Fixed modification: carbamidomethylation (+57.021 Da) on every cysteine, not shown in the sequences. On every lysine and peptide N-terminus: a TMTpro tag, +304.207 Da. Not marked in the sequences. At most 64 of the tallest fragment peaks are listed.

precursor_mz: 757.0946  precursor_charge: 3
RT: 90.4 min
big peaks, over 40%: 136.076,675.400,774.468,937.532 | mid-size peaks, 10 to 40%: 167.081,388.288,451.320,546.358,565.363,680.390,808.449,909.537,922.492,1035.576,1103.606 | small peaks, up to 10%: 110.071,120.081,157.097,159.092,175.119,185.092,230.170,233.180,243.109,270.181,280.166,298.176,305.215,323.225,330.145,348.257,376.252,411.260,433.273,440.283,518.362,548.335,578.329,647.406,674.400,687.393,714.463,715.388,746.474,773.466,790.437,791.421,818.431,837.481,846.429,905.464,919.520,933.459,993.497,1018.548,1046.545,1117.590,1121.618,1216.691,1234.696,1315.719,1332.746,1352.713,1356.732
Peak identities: [(451.320, "y1"), (565.363, "y2"), (680.390, "y3"), (808.449, "y4"), (922.492, "y5"), (1035.576, "y6"), (1332.746, "y9"), (376.252, "b1"), (433.273, "b2"), (546.358, "b3"), (675.400, "b4"), (774.468, "b5"), (937.532, "b6"), (1121.618, "b8"), (1234.696, "b9"), (548.335, "y2-NH3"), (790.437, "y4-H2O"), (791.421, "y4-NH3"), (905.464, "y5-NH3"), (1018.548, "y6-NH3"), (1315.719, "y9-NH3"), (919.520, "b6-H2O"), (1103.606, "b8-H2O"), (1216.691, "b9-H2O"), (348.257, "a1"), (518.362, "a3"), (647.406, "a4"), (746.474, "a5"), (909.537, "a6"), (157.097, "internal-PS-CO"), (167.081, "internal-PS-H2O"), (185.092, "internal-PS"), (243.109, "internal-NQ"), (280.166, "internal-PSI-H2O"), (298.176, "internal-PSI"), (411.260, "internal-PSIL"), (136.076, "imm. Y"), (305.215, "cleaved tag")]
Suggested sequence: AGLEVYPSILNQDNK
How sure: 0.99
Not ruled out: nothing close
Modifications: only the fixed ones | Molecular formula: C89[13C]14H167N21[15N]4O31 | Precursor mass error: +0.4 ppm | Neutral mass: 2268.262 Da | Cleavage: one end was not made by the enzyme | Stretches of unproven order: P7-S8

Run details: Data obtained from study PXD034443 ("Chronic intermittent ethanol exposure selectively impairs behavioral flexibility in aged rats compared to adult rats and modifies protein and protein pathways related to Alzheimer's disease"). The analysed material came from Rattus norvegicus. Recorded for this sample: material: hippocampus; time: young adult (8 weeks old at start); tmt mix: ethanol gavage and water gavage rats; fraction: 6. Protein digestion was performed with trypsin. Instrument of acquisition: Q Exactive HF.